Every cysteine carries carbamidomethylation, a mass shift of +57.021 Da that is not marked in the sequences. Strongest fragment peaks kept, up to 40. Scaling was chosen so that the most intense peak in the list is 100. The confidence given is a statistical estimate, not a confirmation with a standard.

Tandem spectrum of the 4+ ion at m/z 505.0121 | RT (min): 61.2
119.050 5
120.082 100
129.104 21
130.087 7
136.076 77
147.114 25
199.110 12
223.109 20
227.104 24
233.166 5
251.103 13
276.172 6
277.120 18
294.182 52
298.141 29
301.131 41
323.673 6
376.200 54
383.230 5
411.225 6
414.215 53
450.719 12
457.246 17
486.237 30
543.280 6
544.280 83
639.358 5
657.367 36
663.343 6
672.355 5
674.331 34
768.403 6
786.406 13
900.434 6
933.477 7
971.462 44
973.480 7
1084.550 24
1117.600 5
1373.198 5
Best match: YHLPYPEAIFEISYFK
Probability correct: 0.99
Modifications: none
Elemental formula: C101H137N19O25
Calculated mass: 2016.0033 Da
Mass error: +7.9 ppm
Matched intensity: 90%
Observed mass: 2016.019 Da
Assignments: {"F immonium": 120.082, "y1-H2O": 129.104, "y1-NH3": 130.087, "Y immonium": 136.076, "y1": 147.114, "int. PE-CO": 199.110, "int. SY-CO": 223.109, "int. PE": 227.104, "int. SY": 251.103, "y2-H2O": 276.172, "int. FE": 277.120, "y2": 294.182, "int. PEA": 298.141, "b2": 301.131, "int. PEAI": 411.225, "b3": 414.215, "b7++": 450.719, "y3": 457.246, "b8++": 486.237, "y4": 544.280, "y5-H2O": 639.358, "y5": 657.367, "y11-H2O++": 663.343, "y11++": 672.355, "b5": 674.331, "y6-H2O": 768.403, "y6": 786.406, "b7": 900.434, "y7": 933.477, "b8": 971.462, "b9": 1084.550, "y9": 1117.600}

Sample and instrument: The material is from Homo sapiens. Protease for the digest: trypsin. Peptides were fragmented with HCD.